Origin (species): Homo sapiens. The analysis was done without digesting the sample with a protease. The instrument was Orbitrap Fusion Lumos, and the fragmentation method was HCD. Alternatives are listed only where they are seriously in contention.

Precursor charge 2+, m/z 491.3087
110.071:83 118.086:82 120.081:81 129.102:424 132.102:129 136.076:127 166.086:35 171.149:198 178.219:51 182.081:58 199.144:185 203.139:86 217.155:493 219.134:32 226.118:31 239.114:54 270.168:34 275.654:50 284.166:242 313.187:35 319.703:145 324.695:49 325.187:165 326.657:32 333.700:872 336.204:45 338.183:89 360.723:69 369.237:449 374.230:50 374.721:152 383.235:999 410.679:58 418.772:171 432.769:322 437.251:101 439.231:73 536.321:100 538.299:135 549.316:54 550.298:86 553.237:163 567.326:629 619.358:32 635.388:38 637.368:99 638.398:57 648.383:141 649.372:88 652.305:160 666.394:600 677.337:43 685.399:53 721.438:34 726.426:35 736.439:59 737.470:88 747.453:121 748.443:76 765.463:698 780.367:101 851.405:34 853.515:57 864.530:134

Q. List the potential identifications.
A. KTVTHVVVV (confidence 99%)

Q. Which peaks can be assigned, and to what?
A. {"Imm-H": 110.07, "y1": 118.09, "y2-H2O": 199.14, "y2": 217.16, "b5-NH3(2+)": 275.65, "b5(2+)": 284.17, "b6-H2O(2+)": 324.70, "b6-NH3(2+)": 325.19, "b6(2+)": 333.70, "internal HVV": 336.20, "internal VTH": 338.18, "b7-H2O(2+)": 374.23, "b7-NH3(2+)": 374.72, "b7(2+)": 383.24, "b8(2+)": 432.77, "internal VTHV": 437.25, "internal TVTH": 439.23, "b5-H2O": 549.32, "b5-NH3": 550.30, "b5": 567.33, "y6-H2O": 635.39, "a6": 638.40, "b6-H2O": 648.38, "b6-NH3": 649.37, "b6": 666.39, "a7": 737.47, "b7-H2O": 747.45, "b7-NH3": 748.44, "b7": 765.46, "y8": 853.52, "b8": 864.53}
Another precursor seems to contribute: THDQAVQAL [z=2] - y1 132.10, y2 203.14, b2 239.11, b5 553.24, b6 652.31, b7 780.37, b8 851.41